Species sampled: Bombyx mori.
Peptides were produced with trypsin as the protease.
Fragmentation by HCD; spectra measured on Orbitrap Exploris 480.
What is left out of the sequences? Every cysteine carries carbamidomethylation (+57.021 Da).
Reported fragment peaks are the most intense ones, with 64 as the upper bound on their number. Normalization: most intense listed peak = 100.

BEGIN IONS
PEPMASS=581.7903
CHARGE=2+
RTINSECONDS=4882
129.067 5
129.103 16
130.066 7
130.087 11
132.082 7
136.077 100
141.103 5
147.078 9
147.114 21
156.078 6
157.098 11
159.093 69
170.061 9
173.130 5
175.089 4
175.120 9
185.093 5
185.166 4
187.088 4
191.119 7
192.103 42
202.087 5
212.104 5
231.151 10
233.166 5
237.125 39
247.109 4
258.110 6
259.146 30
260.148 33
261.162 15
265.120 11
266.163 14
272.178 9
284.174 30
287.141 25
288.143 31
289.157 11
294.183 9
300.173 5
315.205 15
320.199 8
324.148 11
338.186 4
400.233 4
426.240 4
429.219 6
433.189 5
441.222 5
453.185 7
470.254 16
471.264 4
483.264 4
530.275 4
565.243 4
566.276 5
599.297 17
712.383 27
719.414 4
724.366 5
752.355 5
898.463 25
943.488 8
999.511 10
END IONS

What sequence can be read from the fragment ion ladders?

Precursor: m/z 581.7903; charge: 2+; neutral mass: 1161.566 Da.

Beginning at water plus a proton (19.018), read the y ions from the C-terminus:
y1 147.114: +128.096 = K
y2 284.174: +137.060 = H
y3 470.254: +186.080 = W
y4 599.297: +129.043 = E
y5 712.383: +113.086 = L/I
y6 898.463: +186.080 = W
y7 999.511: +101.048 = T
From the last y ion to the intact peptide (MH+): 163.06 = Y

YTWLEWHK matches; calculated mass 1161.561 Da. The masses do not tell L from I, so that choice is not read from the ladders.

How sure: very strong
Labelled peaks: y1-H2O 129.103 | y1-NH3 130.087 | imm. Y 136.077 | y1 147.114 | imm. W 159.093 | a2 237.125 | b2-H2O 247.109 | b2 265.120 | y2-H2O 266.163 | int(WL-CO) 272.178 | y2 284.174 | int(WL) 300.173 | int(WH) 324.148 | int(WLE) 429.219 | b3-H2O 433.189 | y6-NH3++ 441.222 | y3 470.254 | int(LEWH) 566.276 | y4 599.297 | y5 712.383 | y6 898.463 | y7 999.511